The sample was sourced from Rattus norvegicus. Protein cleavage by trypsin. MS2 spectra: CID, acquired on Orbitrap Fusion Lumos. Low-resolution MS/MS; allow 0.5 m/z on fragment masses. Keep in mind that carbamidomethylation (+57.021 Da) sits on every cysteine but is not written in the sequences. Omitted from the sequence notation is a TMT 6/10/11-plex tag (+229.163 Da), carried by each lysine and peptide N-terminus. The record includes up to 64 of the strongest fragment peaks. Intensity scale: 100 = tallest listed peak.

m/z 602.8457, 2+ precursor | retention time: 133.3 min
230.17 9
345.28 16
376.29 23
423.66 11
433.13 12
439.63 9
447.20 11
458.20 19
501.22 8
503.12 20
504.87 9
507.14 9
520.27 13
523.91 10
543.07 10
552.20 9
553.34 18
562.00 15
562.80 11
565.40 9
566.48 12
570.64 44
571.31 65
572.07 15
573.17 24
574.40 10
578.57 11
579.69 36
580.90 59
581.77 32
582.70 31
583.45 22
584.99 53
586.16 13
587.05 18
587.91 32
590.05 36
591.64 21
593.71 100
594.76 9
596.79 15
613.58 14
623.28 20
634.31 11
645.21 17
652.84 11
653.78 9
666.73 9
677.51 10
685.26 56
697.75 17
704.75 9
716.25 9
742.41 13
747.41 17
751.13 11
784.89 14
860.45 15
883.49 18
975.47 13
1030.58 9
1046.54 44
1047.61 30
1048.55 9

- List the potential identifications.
  #1 DIINPTFR (prob. 0.99)

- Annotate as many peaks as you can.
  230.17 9 n/a
345.28 16 b1
376.29 23 n/a
423.66 11 n/a
433.13 12 n/a
439.63 9 n/a
447.20 11 n/a
458.20 19 b2
501.22 8 n/a
503.12 20 n/a
504.87 9 n/a
507.14 9 n/a
520.27 13 y4
523.91 10 n/a
543.07 10 n/a
552.20 9 n/a
553.34 18 b3-H2O
562.00 15 n/a
562.80 11 n/a
565.40 9 n/a
566.48 12 n/a
570.64 44 n/a
571.31 65 b3
572.07 15 n/a
573.17 24 n/a
574.40 10 n/a
578.57 11 n/a
579.69 36 n/a
580.90 59 n/a
581.77 32 n/a
582.70 31 n/a
583.45 22 n/a
584.99 53 n/a
586.16 13 n/a
587.05 18 n/a
587.91 32 n/a
590.05 36 n/a
591.64 21 n/a
593.71 100 precursor-H2O++
594.76 9 n/a
596.79 15 n/a
613.58 14 n/a
623.28 20 n/a
634.31 11 y5
645.21 17 n/a
652.84 11 n/a
653.78 9 n/a
666.73 9 n/a
677.51 10 n/a
685.26 56 b4
697.75 17 n/a
704.75 9 n/a
716.25 9 n/a
742.41 13 n/a
747.41 17 y6
751.13 11 n/a
784.89 14 n/a
860.45 15 y7
883.49 18 b6
975.47 13 n/a
1030.58 9 b7
1046.54 44 n/a
1047.61 30 n/a
1048.55 9 n/a

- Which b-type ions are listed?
  b1, b2, b3, b4, b6 and b7.